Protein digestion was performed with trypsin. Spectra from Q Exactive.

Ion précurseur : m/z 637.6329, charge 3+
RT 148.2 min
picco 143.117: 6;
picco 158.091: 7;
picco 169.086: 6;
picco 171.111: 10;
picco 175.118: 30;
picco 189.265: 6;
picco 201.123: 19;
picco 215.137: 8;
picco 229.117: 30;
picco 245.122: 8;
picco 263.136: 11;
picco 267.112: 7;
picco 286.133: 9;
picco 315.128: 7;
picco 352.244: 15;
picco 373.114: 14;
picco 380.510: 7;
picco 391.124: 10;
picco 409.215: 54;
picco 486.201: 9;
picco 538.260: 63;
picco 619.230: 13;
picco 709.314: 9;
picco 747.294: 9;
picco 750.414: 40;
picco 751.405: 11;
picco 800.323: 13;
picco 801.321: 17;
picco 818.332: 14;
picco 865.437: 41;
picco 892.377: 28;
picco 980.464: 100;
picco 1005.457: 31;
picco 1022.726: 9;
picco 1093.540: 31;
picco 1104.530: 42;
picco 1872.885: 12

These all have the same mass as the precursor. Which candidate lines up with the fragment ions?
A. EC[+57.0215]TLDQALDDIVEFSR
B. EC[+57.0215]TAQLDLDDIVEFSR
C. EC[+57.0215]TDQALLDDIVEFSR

A
Count of matched b and y ions: 11 for A, 9 for B and 9 for C.

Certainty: secure
Fragment ions: [(175.118, "y1"), (409.215, "y3"), (538.260, "y4"), (750.414, "y6"), (865.437, "y7"), (980.464, "y8"), (1093.540, "y9"), (391.124, "b3"), (619.230, "b5"), (747.294, "b6"), (818.332, "b7"), (158.091, "y1-NH3"), (245.122, "y2-NH3"), (373.114, "b3-H2O"), (486.201, "b4-H2O"), (800.323, "b7-H2O"), (201.123, "internal LD-CO"), (215.137, "internal TL"), (229.117, "internal LD"), (315.128, "internal DQA")]